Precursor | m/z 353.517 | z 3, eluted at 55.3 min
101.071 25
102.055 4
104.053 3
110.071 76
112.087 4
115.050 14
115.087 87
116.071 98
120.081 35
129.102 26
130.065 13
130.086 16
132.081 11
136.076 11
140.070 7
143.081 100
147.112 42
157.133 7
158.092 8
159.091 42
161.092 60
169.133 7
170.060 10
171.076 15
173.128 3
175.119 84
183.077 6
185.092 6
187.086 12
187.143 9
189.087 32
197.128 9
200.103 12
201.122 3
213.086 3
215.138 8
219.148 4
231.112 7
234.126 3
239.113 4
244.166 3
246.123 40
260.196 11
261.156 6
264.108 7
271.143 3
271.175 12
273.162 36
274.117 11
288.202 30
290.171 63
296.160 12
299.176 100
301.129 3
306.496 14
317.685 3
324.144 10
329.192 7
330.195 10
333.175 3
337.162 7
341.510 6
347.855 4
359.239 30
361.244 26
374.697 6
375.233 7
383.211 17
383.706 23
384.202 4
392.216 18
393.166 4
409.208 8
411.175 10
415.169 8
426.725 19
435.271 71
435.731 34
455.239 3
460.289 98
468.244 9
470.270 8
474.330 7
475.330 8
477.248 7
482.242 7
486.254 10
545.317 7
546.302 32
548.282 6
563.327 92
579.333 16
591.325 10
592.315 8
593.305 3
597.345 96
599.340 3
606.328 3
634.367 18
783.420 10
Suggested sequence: STSWHTALR
Conf.: very high
Calculated mass: 1057.5305 Da | Explained intensity: 47% | Taxon: Homo sapiens | Observed mass: 1057.529 Da | Stretches of unproven order: none
What each peak is: 299.176 (y5++), 460.289 (y4+), 597.345 (y5+), 175.119 (y1+), 110.071 (H immonium), 290.171 (y5-H2O++), 161.092 (a2+), 159.091 (W immonium), 246.123 (internal SW-CO), 435.731 (y7++), 189.087 (b2+), 359.239 (y3+), 288.202 (y2+), 383.706 (y6-NH3++), 426.725 (y7-H2O++), 392.216 (y6++), 383.211 (y6-H2O++), 579.333 (y5-H2O+), 171.076 (b2-H2O+), 271.175 (y2-NH3+), 274.117 (internal SW), 486.254 (y8++), 411.175 (internal SWH), 783.420 (y6+), 324.144 (internal WH), 158.092 (y1-NH3+), 477.248 (y8-H2O++), 112.087 (R-NH3 immonium), 239.113 (internal HT), 393.166 (internal SWH-H2O)

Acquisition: Organism of origin: Homo sapiens. Sample details: material: cell line; strain: 59M. Enzymatic digestion was performed using trypsin. Which fragmentation method? HCD.